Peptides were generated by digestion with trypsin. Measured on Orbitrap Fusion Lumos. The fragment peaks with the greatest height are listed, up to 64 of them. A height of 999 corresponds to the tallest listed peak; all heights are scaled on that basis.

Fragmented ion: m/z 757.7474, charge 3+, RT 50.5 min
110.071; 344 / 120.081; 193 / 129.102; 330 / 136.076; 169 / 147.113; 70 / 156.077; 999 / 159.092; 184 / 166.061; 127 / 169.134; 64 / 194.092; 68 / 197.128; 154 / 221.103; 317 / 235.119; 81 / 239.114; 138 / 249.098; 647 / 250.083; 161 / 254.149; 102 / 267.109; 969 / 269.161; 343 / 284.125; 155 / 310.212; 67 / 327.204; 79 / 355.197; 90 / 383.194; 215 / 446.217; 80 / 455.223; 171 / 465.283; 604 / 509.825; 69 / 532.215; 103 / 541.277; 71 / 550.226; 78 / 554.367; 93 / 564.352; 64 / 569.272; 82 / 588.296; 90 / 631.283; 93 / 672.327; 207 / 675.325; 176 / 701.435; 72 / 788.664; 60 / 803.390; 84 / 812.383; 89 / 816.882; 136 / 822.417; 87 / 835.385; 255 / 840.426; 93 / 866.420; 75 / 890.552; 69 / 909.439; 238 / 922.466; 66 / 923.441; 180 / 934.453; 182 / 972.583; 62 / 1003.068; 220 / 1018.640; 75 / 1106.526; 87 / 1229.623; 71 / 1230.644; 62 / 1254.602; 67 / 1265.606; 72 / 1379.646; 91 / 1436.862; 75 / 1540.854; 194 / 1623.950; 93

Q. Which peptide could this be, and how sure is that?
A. EHPADVWGTIFKGGIVVPVIH
Probability correct: 0.99
Could also be: none

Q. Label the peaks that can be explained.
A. 110.071 (imm(H)), 120.081 (imm(F)), 156.077 (y1), 159.092 (imm(W)), 169.134 (int(VP-CO)), 197.128 (int(VP)), 235.119 (int(HP)), 239.114 (a2), 249.098 (b2-H2O), 267.109 (b2), 269.161 (y2), 284.125 (int(PAD)), 310.212 (int(PVI)), 327.204 (int(GGIV)), 383.194 (int(PADV)), 465.283 (y4), 509.825 (y10^2), 532.215 (b5-H2O), 550.226 (b5), 564.352 (y5), 569.272 (int(PADVW)), 631.283 (b6-H2O), 890.552 (y9), 1003.068 (y19^2), 1018.640 (y10), 1106.526 (b10), 1436.862 (y14)

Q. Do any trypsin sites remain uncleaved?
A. It contains 1, located after K12.

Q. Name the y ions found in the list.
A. y1, y2, y4, y5, y9, y10, y14 and y19.

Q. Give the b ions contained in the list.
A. b2, b5 and b10.

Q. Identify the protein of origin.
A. MotA/TolQ/ExbB proton channel family protein (CLI71_07610, A0A0H5B5E1), residues 55 to 75 (shared; other genes: 1).